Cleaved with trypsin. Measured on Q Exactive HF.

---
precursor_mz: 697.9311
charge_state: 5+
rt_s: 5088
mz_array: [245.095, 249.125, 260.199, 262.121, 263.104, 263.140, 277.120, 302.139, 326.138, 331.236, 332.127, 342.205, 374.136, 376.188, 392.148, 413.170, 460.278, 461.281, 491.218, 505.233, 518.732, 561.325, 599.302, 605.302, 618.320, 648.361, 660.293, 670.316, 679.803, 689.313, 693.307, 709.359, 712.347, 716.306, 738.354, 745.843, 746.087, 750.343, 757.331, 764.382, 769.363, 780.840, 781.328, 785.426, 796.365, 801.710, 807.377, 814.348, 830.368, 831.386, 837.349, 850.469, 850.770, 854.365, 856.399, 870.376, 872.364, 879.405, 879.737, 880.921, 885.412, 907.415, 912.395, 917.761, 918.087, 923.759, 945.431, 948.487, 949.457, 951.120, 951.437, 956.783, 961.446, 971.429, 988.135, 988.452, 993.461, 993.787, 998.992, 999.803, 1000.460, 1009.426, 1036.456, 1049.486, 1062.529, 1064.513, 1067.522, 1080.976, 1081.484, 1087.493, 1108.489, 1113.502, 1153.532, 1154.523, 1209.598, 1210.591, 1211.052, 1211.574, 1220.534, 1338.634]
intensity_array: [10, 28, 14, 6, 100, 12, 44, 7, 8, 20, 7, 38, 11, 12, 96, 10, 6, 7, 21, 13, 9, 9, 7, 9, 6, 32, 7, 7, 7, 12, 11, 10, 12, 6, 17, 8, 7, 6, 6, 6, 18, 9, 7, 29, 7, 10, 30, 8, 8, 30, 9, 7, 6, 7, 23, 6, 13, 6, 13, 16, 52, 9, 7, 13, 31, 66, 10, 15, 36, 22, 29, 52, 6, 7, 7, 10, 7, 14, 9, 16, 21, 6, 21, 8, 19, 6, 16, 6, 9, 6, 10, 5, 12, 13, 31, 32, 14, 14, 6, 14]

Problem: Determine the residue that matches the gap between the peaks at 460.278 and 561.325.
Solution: A gap of 101.047 fits threonine (T), residue mass 101.048.

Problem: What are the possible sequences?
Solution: IIDFEVDSFNGDHVHVGEHEFNYHSTEALK
Probability correct: 99%
Alternative assignments: none

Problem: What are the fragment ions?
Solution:
internal DF: 263.104
internal DFE: 392.148
y24 3+: 923.759
y23 3+: 885.412
y25 3+: 956.783
internal FE: 277.120
b3: 342.205
y16 2+: 949.457
y6: 648.361
y10 M+1: 1210.591
y10: 1209.598
y14 2+: 831.386
y21 3+: 807.377
y7: 785.426
internal FE-CO: 249.125
y22 3+: 856.399
internal DFEV: 491.218
y3: 331.236
y9: 1062.529
y20 3+: 769.363
y12 2+: 738.354
y15 2+: 880.921
y18 2+: 1067.522
y26 3+: 999.803
y8: 948.487
y2: 260.199
y11: 1338.634
internal IDFE: 505.233
y20 2+: 1153.532
internal IDF: 376.188
internal DFE-H2O: 374.136
y5: 561.325
y17 2+: 998.992
y10 2+: 605.302
internal VDS: 302.139
b5: 618.320
internal FN: 262.121
y4: 460.278

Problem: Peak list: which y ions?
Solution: y2, y3, y4, y5, y6, y7, y8, y9, y10, y11, y12, y14, y15, y16, y17, y18, y20, y21, y22, y23, y24, y25 and y26.

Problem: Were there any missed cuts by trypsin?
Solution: No missed sites.

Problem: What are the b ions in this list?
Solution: b3 and b5.